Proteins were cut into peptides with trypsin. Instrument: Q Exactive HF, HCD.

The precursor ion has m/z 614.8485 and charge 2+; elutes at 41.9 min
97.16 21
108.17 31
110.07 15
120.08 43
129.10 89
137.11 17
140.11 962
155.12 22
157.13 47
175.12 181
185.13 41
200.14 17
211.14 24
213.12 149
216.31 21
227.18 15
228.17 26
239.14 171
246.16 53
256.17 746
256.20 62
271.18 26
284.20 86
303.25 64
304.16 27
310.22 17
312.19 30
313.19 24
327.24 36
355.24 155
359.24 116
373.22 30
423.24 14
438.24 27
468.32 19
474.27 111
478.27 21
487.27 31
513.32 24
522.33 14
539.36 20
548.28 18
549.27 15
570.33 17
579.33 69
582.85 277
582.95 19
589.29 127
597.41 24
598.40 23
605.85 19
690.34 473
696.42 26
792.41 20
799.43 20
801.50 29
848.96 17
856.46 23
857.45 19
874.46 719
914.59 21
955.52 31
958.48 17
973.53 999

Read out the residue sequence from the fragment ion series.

Charge 2+ and m/z 614.8485 put the neutral mass of the precursor at 1227.682 Da.

Take water plus a proton (19.018) as the start and read the y series from the C-terminus:
y1 175.12: +156.10 = R
y2 246.16: +71.04 = A
y3 359.24: +113.08 = L/I
y4 474.27: +115.03 = D
y5 589.29: +115.02 = D
y6 690.34: +101.05 = T
y? 874.46: +184.12 = a gap that may be A + L/I (this step gives no order)
y? 973.53: +99.07 = V
MH+ exceeds the last y ion by 255.16, corresponding to a gap that may be R + V (this step gives no order)

Start at 1.007 (a proton) and follow the b series from the N-terminus:
b2 256.17: +255.16 = a gap that may be R + V (this step gives no order)
b3 355.24: +99.07 = V
b? 539.36: +184.12 = a gap that may be A + L/I (this step gives no order)

Result: [gap 255.16]V[gap 184.12]TDDLAR, incomplete where a mass is shown. Leu and Ile weigh the same, so both are written L.

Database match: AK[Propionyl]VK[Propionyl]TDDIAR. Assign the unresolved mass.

255.16 = AK[Propionyl] (calculated 255.158)
184.12 = K[Propionyl] (calculated 184.121)
The peptide's calculated mass is 1227.682 Da.

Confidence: highly likely, 90%
Matched peaks:
* 973.53 = y8
* 256.17 = b2
* 874.46 = y7
* 690.34 = y6
* 175.12 = y1
* 239.14 = b2-NH3
* 355.24 = b3
* 589.29 = y5
* 359.24 = y3
* 474.27 = y4
* 284.20 = int. K[Propionyl]V
* 579.33 = y9^2
* 256.20 = int. K[Propionyl]V-CO
* 246.16 = y2
* 157.13 = int. IA-CO
* 185.13 = int. IA
* 327.24 = a3
* 487.27 = y8^2
* 955.52 = y8-H2O
* 312.19 = b5-NH3^2
* 228.17 = a2
* 856.46 = y7-H2O
* 478.27 = y8-H2O^2
* 539.36 = b4
* 468.32 = int. K[Propionyl]VK[Propionyl]
* 570.33 = y9-H2O^2
* 522.33 = b4-NH3